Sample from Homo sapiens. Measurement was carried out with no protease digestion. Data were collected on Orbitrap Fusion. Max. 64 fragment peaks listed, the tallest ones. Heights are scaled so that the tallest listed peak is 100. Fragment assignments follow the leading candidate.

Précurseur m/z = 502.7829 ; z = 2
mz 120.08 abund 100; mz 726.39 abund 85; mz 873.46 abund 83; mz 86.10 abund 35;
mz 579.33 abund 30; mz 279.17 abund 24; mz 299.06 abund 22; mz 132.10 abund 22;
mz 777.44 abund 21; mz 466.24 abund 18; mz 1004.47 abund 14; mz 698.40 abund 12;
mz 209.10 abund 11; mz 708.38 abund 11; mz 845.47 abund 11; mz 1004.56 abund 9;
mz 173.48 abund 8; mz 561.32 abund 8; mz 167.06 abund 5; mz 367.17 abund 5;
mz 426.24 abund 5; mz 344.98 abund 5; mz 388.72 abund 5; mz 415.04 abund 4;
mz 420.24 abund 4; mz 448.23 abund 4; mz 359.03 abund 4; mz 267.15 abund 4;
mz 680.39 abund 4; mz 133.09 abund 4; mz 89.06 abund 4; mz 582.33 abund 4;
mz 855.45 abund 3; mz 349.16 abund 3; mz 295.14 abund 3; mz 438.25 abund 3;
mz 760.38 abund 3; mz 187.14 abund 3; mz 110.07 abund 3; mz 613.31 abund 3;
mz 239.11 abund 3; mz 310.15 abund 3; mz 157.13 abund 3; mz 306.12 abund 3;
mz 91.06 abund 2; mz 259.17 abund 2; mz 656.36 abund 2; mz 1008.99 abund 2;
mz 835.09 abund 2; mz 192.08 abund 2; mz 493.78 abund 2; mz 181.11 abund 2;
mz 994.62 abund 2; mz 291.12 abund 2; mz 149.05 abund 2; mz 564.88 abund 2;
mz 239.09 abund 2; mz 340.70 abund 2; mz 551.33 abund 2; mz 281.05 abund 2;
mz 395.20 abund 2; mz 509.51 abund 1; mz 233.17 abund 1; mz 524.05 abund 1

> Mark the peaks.
132.10: y(1) +L
279.17: y(2) +F
426.24: y(3) +F
209.10: b(2) +AH
310.15: b(3) +T
367.17: b(4) +G
466.24: b(5) +V
579.33: b(6) +I
726.39: b(7) +F
873.46: b(8) +F
349.16: b(4)-18
448.23: b(5)-18
561.32: b(6)-18
708.38: b(7)-18
855.45: b(8)-18
181.11: a(2)
438.25: a(5)
551.33: a(6)
698.40: a(7)
845.47: a(8)
493.78: precursor-18^2
1004.56: precursor
239.11: int HT
267.15: int FF-28
295.14: int FF
395.20: int HTGV
86.10: immonium L/I
110.07: immonium H
120.08: immonium F

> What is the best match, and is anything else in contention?
AHTGVIFFL - firm

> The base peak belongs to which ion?
m/z 120.08: immonium F, the immonium ion of phenylalanine.

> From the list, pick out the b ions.
b2, b3, b4, b5, b6, b7 and b8.

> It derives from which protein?
Sodium-coupled neutral amino acid transporter 5 (SLC38A5, Q8WUX1), residues 74 to 82.